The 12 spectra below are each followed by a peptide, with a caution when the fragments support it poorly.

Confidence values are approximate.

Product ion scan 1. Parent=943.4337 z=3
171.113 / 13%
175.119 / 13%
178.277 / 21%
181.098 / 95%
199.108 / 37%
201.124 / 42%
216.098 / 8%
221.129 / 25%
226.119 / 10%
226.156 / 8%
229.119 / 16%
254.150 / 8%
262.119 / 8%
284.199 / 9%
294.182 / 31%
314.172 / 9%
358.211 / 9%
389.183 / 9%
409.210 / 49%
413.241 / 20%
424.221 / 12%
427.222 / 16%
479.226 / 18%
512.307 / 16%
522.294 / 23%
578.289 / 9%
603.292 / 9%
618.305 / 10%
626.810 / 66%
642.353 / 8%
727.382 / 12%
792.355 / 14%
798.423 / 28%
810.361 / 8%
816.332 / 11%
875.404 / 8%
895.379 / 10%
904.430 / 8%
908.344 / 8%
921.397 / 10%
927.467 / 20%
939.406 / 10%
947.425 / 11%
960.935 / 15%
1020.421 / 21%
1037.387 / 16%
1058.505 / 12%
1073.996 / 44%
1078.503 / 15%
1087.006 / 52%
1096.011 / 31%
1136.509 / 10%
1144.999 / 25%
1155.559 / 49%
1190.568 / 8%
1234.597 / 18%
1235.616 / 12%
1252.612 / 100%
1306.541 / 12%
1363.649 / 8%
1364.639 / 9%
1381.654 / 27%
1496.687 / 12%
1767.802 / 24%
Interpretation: DLPTIPGVTS(ph)PSSDEPPMEASQSHLR
Certainty: likely, 70%
Alternatives: DLPTIPGVTSPS(ph)SDEPPMEASQSHLR (long shot, 20%); DLPTIPGVT(ph)SPSSDEPPMEASQSHLR (long shot, 10%)
Too few site-determining ions to place the modification firmly.
Annotated peaks (first sequence): 171.113 [int. PT-CO] | 175.119 [y1] | 181.098 [int. PT-H2O] | 199.108 [int. PT] | 201.124 [a2] | 216.098 [int. SQ] | 229.119 [b2] | 254.150 [int. PGV] | 409.210 [b4-H2O] | 427.222 [b4] | 522.294 [b5-H2O] | 578.289 [y10++] | 626.810 [y11++] | 727.382 [y6] | 792.355 [y14++] | 798.423 [y7] | 875.404 [y16-H2O++] | 927.467 [y8] | 1058.505 [y9] | 1096.011 [y21-H3PO4++] | 1144.999 [y21++] | 1155.559 [y10] | 1252.612 [y11] | 1363.649 [y12-H2O] | 1364.639 [y12-NH3] | 1381.654 [y12] | 1496.687 [y13] | 1767.802 [y16]

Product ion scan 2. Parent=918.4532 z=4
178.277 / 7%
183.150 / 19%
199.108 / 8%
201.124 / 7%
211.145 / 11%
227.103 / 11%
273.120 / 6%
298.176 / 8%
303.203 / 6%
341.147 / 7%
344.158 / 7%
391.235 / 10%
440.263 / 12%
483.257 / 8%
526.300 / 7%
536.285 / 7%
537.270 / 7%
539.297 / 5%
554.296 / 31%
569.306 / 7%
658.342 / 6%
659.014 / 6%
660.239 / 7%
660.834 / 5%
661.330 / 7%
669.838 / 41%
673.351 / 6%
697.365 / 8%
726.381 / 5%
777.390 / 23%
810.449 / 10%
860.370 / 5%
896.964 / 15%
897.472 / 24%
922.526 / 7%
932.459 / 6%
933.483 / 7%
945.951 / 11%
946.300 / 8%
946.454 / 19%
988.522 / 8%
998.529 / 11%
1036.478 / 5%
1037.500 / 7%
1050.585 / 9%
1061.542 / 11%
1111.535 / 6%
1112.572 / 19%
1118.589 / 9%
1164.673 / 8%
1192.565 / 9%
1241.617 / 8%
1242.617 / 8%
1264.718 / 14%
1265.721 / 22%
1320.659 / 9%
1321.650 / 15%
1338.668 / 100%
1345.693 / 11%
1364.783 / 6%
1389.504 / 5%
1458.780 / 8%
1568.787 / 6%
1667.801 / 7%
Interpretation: PLSGQAPGS(ph)PPSTRPPPWLSELPENTSLQEHGVK
Certainty: very likely, 85%
Alternatives: PLSGQAPGSPPS(ph)TRPPPWLSELPENTSLQEHGVK (long shot, 10%)
Too few site-determining ions to place the modification firmly.
Annotated peaks (first sequence): 183.150 [a2] | 199.108 [int. PE-CO] | 201.124 [int. LS] | 211.145 [b2] | 227.103 [int. PE] | 273.120 [int. SGQ] | 298.176 [b3] | 303.203 [y3] | 341.147 [int. PEN] | 344.158 [int. SGQA] | 440.263 [y4] | 483.257 [b5] | 526.300 [a6] | 536.285 [b6-H2O] | 537.270 [b6-NH3] | 539.297 [int. PPSTR] | 554.296 [b6] | 569.306 [y5] | 658.342 [b14-H3PO4++] | 660.834 [y12-H2O++] | 661.330 [y12-NH3++] | 669.838 [y12++] | 697.365 [y6] | 726.381 [y13++] | 777.390 [b9-H3PO4] | 810.449 [y7] | 896.964 [b18-H3PO4++] | 897.472 [b18-H3PO4++ isotope] | 945.951 [b18++] | 946.454 [b18++ isotope] | 998.529 [y9] | 1037.500 [b20-NH3++] | 1061.542 [b21-H3PO4++] | 1112.572 [y10] | 1241.617 [y11] | 1242.617 [y11 isotope] | 1320.659 [y12-H2O] | 1321.650 [y12-NH3] | 1338.668 [y12]

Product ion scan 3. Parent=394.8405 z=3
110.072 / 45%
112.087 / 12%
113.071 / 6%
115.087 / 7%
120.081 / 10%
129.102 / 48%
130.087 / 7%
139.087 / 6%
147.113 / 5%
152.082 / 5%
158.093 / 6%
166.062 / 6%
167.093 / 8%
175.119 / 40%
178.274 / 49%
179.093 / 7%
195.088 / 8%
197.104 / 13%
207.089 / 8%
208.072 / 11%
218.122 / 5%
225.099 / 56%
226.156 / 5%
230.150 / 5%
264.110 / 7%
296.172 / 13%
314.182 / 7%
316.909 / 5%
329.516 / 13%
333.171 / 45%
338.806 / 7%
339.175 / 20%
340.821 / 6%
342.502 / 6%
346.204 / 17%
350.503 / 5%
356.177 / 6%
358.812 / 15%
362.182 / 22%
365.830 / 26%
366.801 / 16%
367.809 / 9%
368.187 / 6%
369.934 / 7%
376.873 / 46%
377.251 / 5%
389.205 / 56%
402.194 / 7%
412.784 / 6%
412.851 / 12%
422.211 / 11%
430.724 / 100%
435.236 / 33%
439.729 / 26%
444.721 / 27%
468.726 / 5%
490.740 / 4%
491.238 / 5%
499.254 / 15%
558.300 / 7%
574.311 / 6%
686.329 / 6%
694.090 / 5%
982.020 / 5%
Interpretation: SHT(ph)GERPYR
Certainty: near certain, 99%
Annotated peaks: 110.072 [imm H] | 112.087 [imm R-NH3] | 158.093 [y1-NH3] | 175.119 [y1] | 197.104 [a2] | 207.089 [b2-H2O] | 218.122 [y3++] | 225.099 [b2] | 296.172 [y4++] | 362.182 [p-H3PO4+++] | 365.830 [y8+++] | 389.205 [y6++] | 430.724 [y7-H3PO4++] | 435.236 [y3] | 499.254 [y8-H3PO4++] | 574.311 [y4-NH3]

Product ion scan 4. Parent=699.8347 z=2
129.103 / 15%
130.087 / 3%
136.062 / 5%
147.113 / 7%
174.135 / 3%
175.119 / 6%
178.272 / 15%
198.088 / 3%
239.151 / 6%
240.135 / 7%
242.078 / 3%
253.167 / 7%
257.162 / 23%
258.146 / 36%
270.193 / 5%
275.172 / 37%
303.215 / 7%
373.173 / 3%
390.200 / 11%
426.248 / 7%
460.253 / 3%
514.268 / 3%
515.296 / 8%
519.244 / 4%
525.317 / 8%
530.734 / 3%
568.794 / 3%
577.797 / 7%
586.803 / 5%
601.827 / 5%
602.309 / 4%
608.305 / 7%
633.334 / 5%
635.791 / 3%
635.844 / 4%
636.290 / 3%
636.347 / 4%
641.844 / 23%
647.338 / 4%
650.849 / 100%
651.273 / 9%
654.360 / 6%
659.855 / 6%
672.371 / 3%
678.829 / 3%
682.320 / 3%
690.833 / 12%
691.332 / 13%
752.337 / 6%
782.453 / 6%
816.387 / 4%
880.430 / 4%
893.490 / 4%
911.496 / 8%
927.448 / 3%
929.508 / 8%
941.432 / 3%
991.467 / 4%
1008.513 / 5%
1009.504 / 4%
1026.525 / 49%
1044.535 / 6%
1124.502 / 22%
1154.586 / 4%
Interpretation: KEDVRAT(ph)EKDK
Certainty: near certain, 99%
Annotated peaks: 129.103 [y1-H2O] | 130.087 [y1-NH3] | 147.113 [y1] | 240.135 [b2-H2O] | 258.146 [b2] | 373.173 [b3] | 577.797 [b10-H3PO4++] | 586.803 [y10-H3PO4++] | 635.791 [y10++] | 636.290 [y10++ isotope] | 650.849 [p-H3PO4++] | 690.833 [p-H2O++] | 691.332 [p-NH3++] | 1124.502 [y9-NH3] | 1154.586 [b10-H3PO4]

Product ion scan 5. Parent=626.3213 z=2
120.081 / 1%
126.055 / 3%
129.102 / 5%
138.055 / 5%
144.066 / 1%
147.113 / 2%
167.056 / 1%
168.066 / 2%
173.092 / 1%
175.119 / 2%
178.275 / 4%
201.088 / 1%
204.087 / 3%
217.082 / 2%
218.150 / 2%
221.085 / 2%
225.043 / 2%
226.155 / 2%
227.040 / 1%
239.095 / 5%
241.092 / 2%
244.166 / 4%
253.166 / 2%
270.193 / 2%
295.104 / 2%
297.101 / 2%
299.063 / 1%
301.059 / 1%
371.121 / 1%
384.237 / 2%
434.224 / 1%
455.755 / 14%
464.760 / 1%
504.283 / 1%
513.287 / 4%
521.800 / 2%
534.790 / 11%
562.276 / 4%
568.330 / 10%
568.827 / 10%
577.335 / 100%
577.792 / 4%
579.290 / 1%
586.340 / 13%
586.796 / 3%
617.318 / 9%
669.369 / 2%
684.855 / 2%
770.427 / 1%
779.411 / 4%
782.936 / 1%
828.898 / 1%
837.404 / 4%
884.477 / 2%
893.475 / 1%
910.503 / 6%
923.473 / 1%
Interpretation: unidentified

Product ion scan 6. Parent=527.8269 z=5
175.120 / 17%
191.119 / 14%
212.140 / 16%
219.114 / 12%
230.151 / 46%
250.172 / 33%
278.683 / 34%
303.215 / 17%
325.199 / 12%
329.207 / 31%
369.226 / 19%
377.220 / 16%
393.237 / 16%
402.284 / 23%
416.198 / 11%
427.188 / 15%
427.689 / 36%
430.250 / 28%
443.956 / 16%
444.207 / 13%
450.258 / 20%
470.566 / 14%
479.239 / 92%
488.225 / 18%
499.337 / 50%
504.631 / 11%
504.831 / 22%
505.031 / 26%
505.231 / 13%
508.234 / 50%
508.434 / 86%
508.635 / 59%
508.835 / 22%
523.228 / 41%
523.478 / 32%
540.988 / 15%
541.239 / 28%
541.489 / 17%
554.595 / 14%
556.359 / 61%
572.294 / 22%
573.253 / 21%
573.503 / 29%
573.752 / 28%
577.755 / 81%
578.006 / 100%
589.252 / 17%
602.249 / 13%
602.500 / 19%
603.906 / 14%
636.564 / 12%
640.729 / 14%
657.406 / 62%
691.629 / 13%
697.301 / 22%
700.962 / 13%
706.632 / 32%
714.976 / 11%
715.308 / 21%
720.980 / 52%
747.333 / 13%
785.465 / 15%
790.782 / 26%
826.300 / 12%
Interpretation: TKFAS(ph)DDEHDEHDENGATGPVKR
Certainty: very likely, 85%
Alternatives: T(ph)KFASDDEHDEHDENGATGPVKR (long shot, 10%)
Too few site-determining ions to place the modification firmly.
Annotated peaks (first sequence): 175.120 [y1] | 212.140 [b2-H2O] | 230.151 [b2] | 250.172 [y4++] | 278.683 [y5++] | 303.215 [y2] | 329.207 [y6++] | 377.220 [b3] | 393.237 [y8++] | 402.284 [y3] | 430.250 [b4-H2O] | 450.258 [y9++] | 470.566 [y13+++] | 499.337 [y4] | 508.234 [p-H3PO4^5] | 508.434 [p-H3PO4^5 isotope] | 508.635 [p-H3PO4^5 2nd isotope] | 508.835 [p-H3PO4^5 3rd isotope] | 554.595 [y15+++] | 556.359 [y5] | 572.294 [y11++] | 636.564 [b16+++] | 657.406 [y6] | 747.333 [b7-H3PO4] | 785.465 [y8]

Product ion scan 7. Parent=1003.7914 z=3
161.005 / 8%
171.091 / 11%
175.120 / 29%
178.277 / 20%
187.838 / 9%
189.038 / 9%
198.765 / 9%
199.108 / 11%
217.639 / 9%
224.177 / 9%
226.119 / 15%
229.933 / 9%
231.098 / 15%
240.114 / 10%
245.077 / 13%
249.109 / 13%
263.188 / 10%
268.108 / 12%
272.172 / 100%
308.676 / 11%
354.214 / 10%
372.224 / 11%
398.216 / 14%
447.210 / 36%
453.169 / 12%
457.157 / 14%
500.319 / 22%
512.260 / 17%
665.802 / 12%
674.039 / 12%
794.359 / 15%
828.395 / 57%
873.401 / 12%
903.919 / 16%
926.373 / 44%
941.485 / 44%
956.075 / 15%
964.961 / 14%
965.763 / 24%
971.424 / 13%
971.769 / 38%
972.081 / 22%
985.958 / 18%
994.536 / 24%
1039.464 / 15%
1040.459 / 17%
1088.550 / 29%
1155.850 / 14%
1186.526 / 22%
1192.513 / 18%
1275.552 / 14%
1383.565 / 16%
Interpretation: unidentified

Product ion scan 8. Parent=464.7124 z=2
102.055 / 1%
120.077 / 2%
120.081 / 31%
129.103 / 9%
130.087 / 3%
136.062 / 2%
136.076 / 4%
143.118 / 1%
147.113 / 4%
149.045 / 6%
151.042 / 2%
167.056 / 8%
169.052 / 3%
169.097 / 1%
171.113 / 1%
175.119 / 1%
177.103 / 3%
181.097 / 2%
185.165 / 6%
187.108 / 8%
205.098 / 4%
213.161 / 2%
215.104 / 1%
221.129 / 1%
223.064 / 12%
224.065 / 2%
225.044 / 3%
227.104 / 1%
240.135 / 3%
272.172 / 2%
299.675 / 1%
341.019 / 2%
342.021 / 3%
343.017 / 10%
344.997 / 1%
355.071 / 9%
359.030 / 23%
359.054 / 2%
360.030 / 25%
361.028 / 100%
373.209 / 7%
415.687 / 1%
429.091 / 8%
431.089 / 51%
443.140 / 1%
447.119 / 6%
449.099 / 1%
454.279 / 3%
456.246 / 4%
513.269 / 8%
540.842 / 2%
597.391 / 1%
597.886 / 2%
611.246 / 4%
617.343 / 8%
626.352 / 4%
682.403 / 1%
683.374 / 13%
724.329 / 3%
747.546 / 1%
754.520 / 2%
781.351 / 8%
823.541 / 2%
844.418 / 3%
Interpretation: FGLGT(ph)PEK
Certainty: near certain, 99%
Annotated peaks: 102.055 [imm E] | 120.081 [imm F] | 129.103 [y1-H2O] | 130.087 [y1-NH3] | 147.113 [y1] | 177.103 [a2] | 205.098 [b2] | 373.209 [y3] | 456.246 [y4-H3PO4] | 513.269 [y5-H3PO4] | 611.246 [y5] | 626.352 [y6-H3PO4] | 683.374 [y7-H3PO4] | 724.329 [y6] | 781.351 [y7]

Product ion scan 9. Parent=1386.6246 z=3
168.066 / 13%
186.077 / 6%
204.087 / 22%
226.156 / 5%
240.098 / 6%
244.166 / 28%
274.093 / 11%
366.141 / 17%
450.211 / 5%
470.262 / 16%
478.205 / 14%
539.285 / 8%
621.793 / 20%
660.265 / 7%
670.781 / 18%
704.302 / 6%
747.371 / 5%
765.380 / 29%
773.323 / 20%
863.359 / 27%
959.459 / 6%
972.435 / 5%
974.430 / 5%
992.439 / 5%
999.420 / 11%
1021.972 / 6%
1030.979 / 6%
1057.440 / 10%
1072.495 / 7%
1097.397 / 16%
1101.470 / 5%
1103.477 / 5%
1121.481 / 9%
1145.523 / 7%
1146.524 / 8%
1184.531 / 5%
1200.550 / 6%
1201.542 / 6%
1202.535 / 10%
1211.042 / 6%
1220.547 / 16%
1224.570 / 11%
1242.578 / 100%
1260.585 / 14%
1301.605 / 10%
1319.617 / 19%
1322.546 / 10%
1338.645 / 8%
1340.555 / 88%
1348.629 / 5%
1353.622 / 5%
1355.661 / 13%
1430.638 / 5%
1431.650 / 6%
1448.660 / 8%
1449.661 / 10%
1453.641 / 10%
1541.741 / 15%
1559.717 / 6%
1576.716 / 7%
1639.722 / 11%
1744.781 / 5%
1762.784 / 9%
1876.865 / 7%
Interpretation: EQDGFTGKEEVVEQGELNATEEVWIPGEGHPES(ph)PEPK
Certainty: near certain, 99%
Annotated peaks: 226.156 [y2-H2O] | 240.098 [b2-H2O] | 244.166 [y2] | 470.262 [y4] | 478.205 [int. PGEGH] | 539.285 [y5-H3PO4] | 621.793 [y12-H3PO4++] | 660.265 [b6-H2O] | 670.781 [y12++] | 765.380 [y7-H3PO4] | 959.459 [y9-H3PO4] | 974.430 [b9-H2O] | 992.439 [b9] | 1021.972 [b19-H2O++] | 1030.979 [b19++] | 1057.440 [y9] | 1072.495 [b20-H2O++] | 1103.477 [b10-H2O] | 1121.481 [b10] | 1145.523 [y11-H3PO4] | 1146.524 [y11-H3PO4 isotope] | 1201.542 [b22-H2O++] | 1202.535 [b11-H2O] | 1220.547 [b11] | 1242.578 [y12-H3PO4] | 1301.605 [b12-H2O] | 1319.617 [b12] | 1322.546 [y12-H2O] | 1340.555 [y12] | 1355.661 [y13-H3PO4] | 1430.638 [b13-H2O] | 1431.650 [b13-H2O isotope] | 1448.660 [b13] | 1449.661 [b13 isotope] | 1453.641 [y13] | 1541.741 [y14-H3PO4] | 1576.716 [b14] | 1639.722 [y14] | 1744.781 [b16-H2O] | 1762.784 [b16]

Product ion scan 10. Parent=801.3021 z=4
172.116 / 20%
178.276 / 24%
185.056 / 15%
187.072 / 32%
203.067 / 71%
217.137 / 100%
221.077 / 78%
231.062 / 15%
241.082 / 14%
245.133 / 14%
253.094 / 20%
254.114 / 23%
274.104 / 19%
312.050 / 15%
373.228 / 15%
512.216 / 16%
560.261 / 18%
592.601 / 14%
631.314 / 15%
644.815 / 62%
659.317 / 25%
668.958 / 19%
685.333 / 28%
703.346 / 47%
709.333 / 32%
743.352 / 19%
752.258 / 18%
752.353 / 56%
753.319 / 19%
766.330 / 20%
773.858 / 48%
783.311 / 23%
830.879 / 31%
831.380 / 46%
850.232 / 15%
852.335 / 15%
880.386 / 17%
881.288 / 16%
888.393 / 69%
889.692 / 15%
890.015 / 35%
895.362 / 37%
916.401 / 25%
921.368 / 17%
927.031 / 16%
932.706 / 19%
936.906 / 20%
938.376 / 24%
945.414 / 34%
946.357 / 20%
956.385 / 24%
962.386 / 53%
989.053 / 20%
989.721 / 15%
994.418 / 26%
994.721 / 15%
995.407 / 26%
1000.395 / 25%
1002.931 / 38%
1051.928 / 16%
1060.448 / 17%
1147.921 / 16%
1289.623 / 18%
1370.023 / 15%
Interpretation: not identified

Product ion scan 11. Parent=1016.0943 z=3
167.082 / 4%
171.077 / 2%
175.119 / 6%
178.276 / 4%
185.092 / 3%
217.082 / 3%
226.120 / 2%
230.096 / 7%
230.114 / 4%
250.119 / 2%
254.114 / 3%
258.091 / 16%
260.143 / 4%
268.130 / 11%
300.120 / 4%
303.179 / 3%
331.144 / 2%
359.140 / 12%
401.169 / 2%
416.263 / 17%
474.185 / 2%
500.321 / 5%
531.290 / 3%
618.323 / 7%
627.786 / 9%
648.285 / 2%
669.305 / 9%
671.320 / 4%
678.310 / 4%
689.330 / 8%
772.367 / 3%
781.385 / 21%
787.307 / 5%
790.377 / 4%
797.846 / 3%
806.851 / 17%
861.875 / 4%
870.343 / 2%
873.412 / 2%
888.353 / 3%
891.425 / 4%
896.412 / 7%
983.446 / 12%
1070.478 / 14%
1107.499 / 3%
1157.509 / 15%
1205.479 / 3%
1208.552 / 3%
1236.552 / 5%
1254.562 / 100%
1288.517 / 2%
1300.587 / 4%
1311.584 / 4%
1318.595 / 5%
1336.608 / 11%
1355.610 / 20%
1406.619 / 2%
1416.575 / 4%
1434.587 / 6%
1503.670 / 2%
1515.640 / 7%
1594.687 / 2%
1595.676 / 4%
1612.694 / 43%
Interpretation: MKS(ph)SSSVTTSETQPC(cam)TPSSSDYSDLQR
Certainty: long shot, 30%
Alternatives: MKSS(ph)SSVTTSETQPC(cam)TPSSSDYSDLQR (long shot, 30%); MKSSS(ph)SVTTSETQPC(cam)TPSSSDYSDLQR (long shot, 25%); MKSSSS(ph)VTTSETQPC(cam)TPSSSDYSDLQR (long shot, 10%)
Too few site-determining ions to place the modification firmly.
Annotated peaks (first sequence): 167.082 [int. PS-H2O] | 175.119 [y1] | 185.092 [int. PS] | 217.082 [int. SE] | 226.120 [int. QP] | 230.096 [int. PC(cam)-CO] | 230.114 [int. TQ] | 258.091 [int. PC(cam)] | 260.143 [b2] | 303.179 [y2] | 359.140 [int. PC(cam)T] | 416.263 [y3] | 474.185 [int. PSSSD] | 531.290 [y4] | 618.323 [y5] | 627.786 [y11++] | 669.305 [y12-H2O++] | 678.310 [y12++] | 689.330 [b7-H3PO4] | 781.385 [y6] | 787.307 [b7] | 790.377 [b8-H3PO4] | 797.846 [y14-H2O++] | 806.851 [y14++] | 861.875 [y15-H2O++] | 870.343 [b8-H2O] | 888.353 [b8] | 891.425 [b9-H3PO4] | 896.412 [y7] | 983.446 [y8] | 1070.478 [y9] | 1107.499 [b11-H3PO4] | 1157.509 [y10] | 1205.479 [b11] | 1208.552 [b12-H3PO4] | 1236.552 [y11-H2O] | 1254.562 [y11] | 1288.517 [b12-H2O] | 1336.608 [b13-H3PO4] | 1355.610 [y12] | 1416.575 [b13-H2O] | 1434.587 [b13] | 1515.640 [y13] | 1594.687 [y14-H2O] | 1595.676 [y14-NH3] | 1612.694 [y14]

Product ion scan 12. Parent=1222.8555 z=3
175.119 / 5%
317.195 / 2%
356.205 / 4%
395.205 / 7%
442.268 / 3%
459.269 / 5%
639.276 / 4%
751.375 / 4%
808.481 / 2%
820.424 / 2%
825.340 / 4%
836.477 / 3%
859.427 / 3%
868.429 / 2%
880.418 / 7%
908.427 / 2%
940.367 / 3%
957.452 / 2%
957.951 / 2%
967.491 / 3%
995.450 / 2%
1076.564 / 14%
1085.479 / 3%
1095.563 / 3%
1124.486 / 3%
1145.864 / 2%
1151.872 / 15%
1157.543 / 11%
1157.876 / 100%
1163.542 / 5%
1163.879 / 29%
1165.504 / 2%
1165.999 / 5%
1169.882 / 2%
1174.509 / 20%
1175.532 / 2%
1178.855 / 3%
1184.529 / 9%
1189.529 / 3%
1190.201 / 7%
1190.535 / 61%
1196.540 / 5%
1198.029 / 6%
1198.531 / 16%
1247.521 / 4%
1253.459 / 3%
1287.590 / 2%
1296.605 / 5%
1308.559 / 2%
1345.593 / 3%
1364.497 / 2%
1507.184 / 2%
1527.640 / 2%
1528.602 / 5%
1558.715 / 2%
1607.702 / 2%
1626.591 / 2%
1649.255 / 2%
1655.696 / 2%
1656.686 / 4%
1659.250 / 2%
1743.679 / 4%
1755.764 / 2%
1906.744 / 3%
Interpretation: no peptide assigned

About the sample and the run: The study's record names Saccharomyces cerevisiae and Homo sapiens. The measurements were made on Orbitrap Fusion Lumos.